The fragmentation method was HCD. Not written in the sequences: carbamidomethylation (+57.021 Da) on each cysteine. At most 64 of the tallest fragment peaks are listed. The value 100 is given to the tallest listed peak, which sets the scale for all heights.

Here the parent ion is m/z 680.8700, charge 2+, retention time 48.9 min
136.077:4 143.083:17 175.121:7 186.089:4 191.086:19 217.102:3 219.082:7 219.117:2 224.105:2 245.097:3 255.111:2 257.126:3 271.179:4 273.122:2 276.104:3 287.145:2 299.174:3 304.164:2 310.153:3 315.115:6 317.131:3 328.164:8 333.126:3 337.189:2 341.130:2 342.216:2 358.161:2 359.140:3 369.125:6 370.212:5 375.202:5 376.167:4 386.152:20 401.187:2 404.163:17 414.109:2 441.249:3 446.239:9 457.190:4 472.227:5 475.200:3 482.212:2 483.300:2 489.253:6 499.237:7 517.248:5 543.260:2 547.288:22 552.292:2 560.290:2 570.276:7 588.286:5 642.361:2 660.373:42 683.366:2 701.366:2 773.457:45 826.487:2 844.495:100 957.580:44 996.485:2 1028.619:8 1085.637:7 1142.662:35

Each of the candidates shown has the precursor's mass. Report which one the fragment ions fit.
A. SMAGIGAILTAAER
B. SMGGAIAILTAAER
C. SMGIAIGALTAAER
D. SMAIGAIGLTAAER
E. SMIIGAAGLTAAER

Selected: B, SMGGAIAILTAAER. The b and y ion matches total 13 for A, 19 for B, 11 for C, 9 for D and 9 for E.

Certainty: very strong
Peak labels: AA internal = 143.083, y1 = 175.121, GGA internal = 186.089, a2 = 191.086, b2 = 219.082, b3 = 276.104, GGAI internal = 299.174, y2 = 304.164, b4-H2O = 315.115, MGGA internal = 317.131, b4 = 333.126, y3 = 375.202, a5 = 376.167, b5-H2O = 386.152, b5 = 404.163, y4 = 446.239, a6 = 489.253, b6-H2O = 499.237, b6 = 517.248, y5 = 547.288, a7 = 560.290, b7-H2O = 570.276, b7 = 588.286, y6-H2O = 642.361, y6 = 660.373, b8-H2O = 683.366, b8 = 701.366, y7 = 773.457, y8-H2O = 826.487, y8 = 844.495, y9 = 957.580, y10 = 1028.619, y11 = 1085.637, y12 = 1142.662